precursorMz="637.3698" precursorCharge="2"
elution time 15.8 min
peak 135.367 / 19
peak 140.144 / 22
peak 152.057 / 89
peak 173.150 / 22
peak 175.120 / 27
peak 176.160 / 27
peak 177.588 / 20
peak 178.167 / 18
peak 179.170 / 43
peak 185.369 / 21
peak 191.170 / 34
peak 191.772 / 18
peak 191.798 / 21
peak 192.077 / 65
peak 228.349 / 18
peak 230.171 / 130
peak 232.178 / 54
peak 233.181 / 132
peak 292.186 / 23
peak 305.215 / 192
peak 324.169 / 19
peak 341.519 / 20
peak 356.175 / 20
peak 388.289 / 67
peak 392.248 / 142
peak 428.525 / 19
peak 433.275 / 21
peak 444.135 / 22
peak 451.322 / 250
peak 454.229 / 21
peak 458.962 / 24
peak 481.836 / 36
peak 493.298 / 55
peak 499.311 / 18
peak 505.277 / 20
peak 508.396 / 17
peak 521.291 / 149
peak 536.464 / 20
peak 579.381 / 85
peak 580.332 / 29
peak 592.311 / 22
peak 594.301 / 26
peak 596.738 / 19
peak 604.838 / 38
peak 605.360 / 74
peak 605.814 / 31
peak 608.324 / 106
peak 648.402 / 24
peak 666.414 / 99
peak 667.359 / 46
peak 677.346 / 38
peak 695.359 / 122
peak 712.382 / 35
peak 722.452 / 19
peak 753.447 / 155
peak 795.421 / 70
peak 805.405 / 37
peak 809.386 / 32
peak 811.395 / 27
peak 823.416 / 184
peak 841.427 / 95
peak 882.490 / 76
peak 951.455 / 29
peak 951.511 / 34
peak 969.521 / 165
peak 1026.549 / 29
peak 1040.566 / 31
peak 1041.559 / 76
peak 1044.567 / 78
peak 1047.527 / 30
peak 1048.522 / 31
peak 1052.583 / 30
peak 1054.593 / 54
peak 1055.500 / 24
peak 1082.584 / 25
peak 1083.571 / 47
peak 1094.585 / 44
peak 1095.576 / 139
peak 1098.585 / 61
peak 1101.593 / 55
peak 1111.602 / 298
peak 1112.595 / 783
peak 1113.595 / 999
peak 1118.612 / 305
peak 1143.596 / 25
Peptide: [TMTpro]-SDTSAGK[TMTpro]
P(correct): 70%
Not ruled out: something unlisted (30%)
Measured neutral mass: 1272.725 Da
Assignments:
| m/z | ion |
|---|---|
| 451.322 | y1 |
| 305.215 | whole tag |
| 823.416 | b6 |
| 392.248 | b1 |
| 695.359 | b4 |
| 608.324 | b3 |
| 666.414 | y4 |
| 579.381 | y3 |
| 882.490 | y6 |
| 795.421 | a6 |
| 667.359 | a4 |
| 677.346 | b4-H2O |
| 805.405 | b6-H2O |
| 580.332 | a3 |
| 648.402 | y4-H2O |

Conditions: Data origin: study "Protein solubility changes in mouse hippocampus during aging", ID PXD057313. Taxon: Mus musculus. The digesting enzyme was trypsin. MS instrument: Orbitrap Exploris 480 | fragmentation: HCD.